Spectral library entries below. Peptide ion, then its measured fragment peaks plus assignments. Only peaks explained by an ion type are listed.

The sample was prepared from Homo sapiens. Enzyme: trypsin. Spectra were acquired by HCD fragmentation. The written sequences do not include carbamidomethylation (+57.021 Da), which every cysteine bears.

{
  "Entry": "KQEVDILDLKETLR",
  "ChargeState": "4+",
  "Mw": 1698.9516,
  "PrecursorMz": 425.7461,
  "data": {"102.055": [35, "imm(E)"], "120.081": [94, "b2-H2O++"], "175.119": [52, "y1"], "186.123": [25, "y3-H2O++"], "323.697": [41, "y5++"], "380.239": [78, "y6++"], "386.202": [47, "b3"], "389.250": [32, "y3"], "437.753": [56, "y7++"], "485.273": [21, "b4"], "494.295": [100, "y8++"], "518.292": [95, "y4"], "550.836": [23, "y9++"], "600.298": [63, "b5"], "608.346": [23, "y10++"], "646.388": [61, "y5"], "713.387": [23, "b6"], "759.473": [28, "y6"], "874.498": [23, "y7"]}
}
Confidence: 99%

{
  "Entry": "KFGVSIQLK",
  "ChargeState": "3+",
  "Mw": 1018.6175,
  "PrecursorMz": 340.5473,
  "data": {"120.081": [31, "imm(F)"], "129.103": [82, "y1-H2O"], "130.087": [33, "y1-NH3"], "147.113": [50, "y1"], "173.129": [77, "SI-CO internal"], "201.124": [7, "SI internal"], "214.156": [10, "IQ-CO internal"], "242.151": [28, "IQ internal"], "242.187": [6, "y2-H2O"], "258.161": [8, "b2-H2O"], "259.144": [11, "b2-NH3"], "260.199": [41, "y2"], "316.166": [24, "b3-NH3"], "329.183": [18, "SIQ internal"], "333.194": [37, "b3"], "370.246": [64, "y3-H2O"], "371.228": [100, "y3-NH3"], "388.257": [31, "y3"], "404.268": [18, "a4"], "432.262": [28, "b4"], "501.279": [9, "b5-H2O"], "501.342": [21, "y4"], "519.296": [19, "b5"], "588.375": [21, "y5"]}
}
Confidence: 99%